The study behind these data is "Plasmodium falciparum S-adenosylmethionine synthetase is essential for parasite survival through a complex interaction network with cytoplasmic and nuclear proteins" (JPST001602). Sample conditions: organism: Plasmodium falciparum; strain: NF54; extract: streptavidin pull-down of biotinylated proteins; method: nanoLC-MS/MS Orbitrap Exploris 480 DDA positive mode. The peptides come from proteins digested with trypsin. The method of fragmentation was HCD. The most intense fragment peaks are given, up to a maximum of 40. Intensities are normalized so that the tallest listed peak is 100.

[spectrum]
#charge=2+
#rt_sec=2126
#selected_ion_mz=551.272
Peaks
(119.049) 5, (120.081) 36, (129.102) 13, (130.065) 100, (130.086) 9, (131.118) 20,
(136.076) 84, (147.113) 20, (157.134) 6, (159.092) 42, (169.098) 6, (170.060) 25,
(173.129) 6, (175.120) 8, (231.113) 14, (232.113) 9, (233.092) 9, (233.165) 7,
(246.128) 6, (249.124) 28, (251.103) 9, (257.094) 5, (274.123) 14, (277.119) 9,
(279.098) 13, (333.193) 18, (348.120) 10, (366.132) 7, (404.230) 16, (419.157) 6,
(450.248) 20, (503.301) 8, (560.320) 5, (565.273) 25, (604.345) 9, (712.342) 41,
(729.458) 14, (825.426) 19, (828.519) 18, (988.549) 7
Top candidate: EFLFDQFR
Posterior probability: 0.99
Modifications: none; Calculated monoisotopic mass: 1100.5291 Da; Share of listed intensity explained: 26%; Measured neutral mass: 1100.529 Da
Explained peaks: y5+ at 712.342 | F immonium at 120.081 | a2+ at 249.124 | y4+ at 565.273 | y3+ at 450.248 | y6+ at 825.426 | b2+ at 277.119 | y1+ at 175.120